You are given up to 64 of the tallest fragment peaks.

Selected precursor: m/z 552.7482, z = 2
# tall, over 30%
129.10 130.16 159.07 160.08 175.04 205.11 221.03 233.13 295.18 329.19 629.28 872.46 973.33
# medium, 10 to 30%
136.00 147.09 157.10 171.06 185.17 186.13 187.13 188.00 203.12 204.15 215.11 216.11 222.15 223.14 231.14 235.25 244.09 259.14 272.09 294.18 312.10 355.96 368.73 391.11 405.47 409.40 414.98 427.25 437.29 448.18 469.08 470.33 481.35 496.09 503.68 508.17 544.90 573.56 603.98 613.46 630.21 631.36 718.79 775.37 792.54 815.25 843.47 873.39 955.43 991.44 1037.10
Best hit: MTGWGQDGPR
Estimated confidence: 99%
Modified residues: none; Monoisotopic mass: 1103.4818 Da; Intensity explained: 43%; Cleavages seen: 5 of 9; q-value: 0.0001; From protein: Alpha-methylacyl-CoA racemase (MSMEI_5050, I7GEX0); Position in protein: 114-123; Species: Mycolicibacterium smegmatis; Precursor neutral mass: 1103.482 Da; Order taken from the database: G3-W4, G5-D7, G8-P9
Fragment annotation:
m/z 157.10: y1-H2O
m/z 159.07: Imm-W
m/z 175.04: y1
m/z 205.11: a2
m/z 215.11: b2-H2O
m/z 233.13: b2
m/z 272.09: y2 or b3-H2O
m/z 312.10: y3-NH3
m/z 329.19: y3
m/z 427.25: y4-NH3
m/z 448.18: a4
m/z 629.28: y6
m/z 630.21: y6 13C
m/z 815.25: y7 or b8-H2O
m/z 872.46: y8
m/z 873.39: y8 13C
m/z 955.43: y9-H2O
m/z 973.33: y9

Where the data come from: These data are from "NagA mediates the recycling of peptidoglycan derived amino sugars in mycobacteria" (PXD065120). Origin (species): Mycolicibacterium smegmatis. Sample conditions: material: whole cells; medium: Middlebrook 7H9; time: mid-exponential phase (OD600 0.8); genotype: nagA deletion mutant. Proteolysis was carried out with trypsin. Mass spectrometer: Orbitrap Fusion. Fragments were measured at unit resolution, so match them within 0.5 m/z.